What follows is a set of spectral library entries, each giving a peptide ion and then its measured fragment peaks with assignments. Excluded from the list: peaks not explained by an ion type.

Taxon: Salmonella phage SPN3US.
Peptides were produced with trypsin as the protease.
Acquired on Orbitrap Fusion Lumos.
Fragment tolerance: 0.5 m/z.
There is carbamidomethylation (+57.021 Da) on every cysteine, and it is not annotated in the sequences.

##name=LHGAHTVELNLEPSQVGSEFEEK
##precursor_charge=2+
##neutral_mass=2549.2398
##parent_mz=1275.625
ProductMz, int, Annotation
825.24, 999, y7
716.27, 949, b7
1236.45, 810, y11
147.07, 770, y1
516.20, 770, b5
1072.46, 734, b10
698.29, 733, b7-H2O
924.40, 710, y8
552.32, 671, y4
379.18, 643, b4
589.27, 599, a6
1314.57, 572, b12
845.36, 556, b8
617.28, 531, b6
958.44, 517, b9
276.08, 499, y2
110.06, 482, imm(H)
Probability: 98%

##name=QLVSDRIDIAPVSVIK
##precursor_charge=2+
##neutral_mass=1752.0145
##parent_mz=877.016
ProductMz, int, Annotation
260.15, 999, y2
147.08, 884, y1
1111.52, 614, b10
129.02, 590, y1-H2O
242.11, 543, b2
214.24, 450, a2
446.21, 424, y4
927.39, 374, b8
1094.50, 343, b10-NH3
341.18, 325, b3
556.31, 317, b10(2+)
642.34, 315, y6
359.18, 257, y3
545.33, 182, y5
Probability: 99%

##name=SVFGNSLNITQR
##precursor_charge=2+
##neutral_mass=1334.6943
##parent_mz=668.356
ProductMz, int, Annotation
159.07, 999, a2
1002.52, 748, y9
120.10, 707, imm(F)
631.37, 654, y5
1149.60, 604, y10
404.22, 554, y3
831.41, 546, y7
187.10, 442, b2
744.49, 434, y6
945.47, 308, y8
517.25, 248, y4
175.12, 168, y1
985.49, 123, y9-NH3
575.37, 100, y10(2+) or b6-NH3
303.21, 97, y2
1132.64, 83, y10-NH3
334.16, 78, b3
387.25, 73, y3-NH3
614.37, 69, y5-NH3
832.35, 53, y7 13C
659.38, 51, p-H2O(2+)
473.27, 50, y8(2+)
632.42, 50, y5 13C
592.36, 49, b6
1003.59, 44, y9 13C
316.20, 43, b3-H2O
286.15, 41, y2-NH3
488.35, 35, b5-NH3
391.22, 35, b4
Probability: 99%

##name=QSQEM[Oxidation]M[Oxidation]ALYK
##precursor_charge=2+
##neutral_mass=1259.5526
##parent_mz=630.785
ProductMz, int, Annotation
310.15, 999, y2
621.86, 843, p-H2O(2+)
147.06, 832, y1
129.14, 472, y1-H2O
423.19, 468, y3
494.36, 331, y4
641.34, 315, y5
136.08, 269, imm(Y)
788.46, 237, y6
101.14, 198, a1
917.51, 181, y7
292.17, 179, y2-H2O
750.25, 155, b6-NH3
Probability: 99%